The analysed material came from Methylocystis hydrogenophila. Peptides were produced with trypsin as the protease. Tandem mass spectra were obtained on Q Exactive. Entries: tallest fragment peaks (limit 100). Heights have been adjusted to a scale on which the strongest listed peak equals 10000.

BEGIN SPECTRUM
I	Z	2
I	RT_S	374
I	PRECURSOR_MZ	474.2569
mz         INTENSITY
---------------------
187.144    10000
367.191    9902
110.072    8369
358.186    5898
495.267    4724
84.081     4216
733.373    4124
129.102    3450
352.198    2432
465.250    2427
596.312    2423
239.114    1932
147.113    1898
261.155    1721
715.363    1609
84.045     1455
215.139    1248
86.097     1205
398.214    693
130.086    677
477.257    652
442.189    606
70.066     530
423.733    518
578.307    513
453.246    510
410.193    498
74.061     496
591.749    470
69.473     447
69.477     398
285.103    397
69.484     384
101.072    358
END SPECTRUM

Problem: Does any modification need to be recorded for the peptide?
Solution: No modifications to list.

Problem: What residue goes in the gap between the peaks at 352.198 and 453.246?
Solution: A difference of 101.048 is observed; it matches threonine (T), residue mass 101.048.

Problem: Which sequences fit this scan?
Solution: TIHTPHGGK
Reliability: 0.99

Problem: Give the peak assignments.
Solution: {"imm(P)": 70.066, "a1": 74.061, "imm(K-NH3)": 84.081, "imm(L/I)": 86.097, "imm(H)": 110.072, "y1-H2O": 129.102, "y1-NH3": 130.086, "y1": 147.113, "a2": 187.144, "b2": 215.139, "int HT": 239.114, "y3": 261.155, "b3": 352.198, "y7-H2O++": 358.186, "y7++": 367.191, "y4": 398.214, "y8++": 423.733, "b4": 453.246, "parent-H2O++": 465.250, "y5": 495.267, "y6-H2O": 578.307, "y6": 596.312, "y7-H2O": 715.363, "y7": 733.373}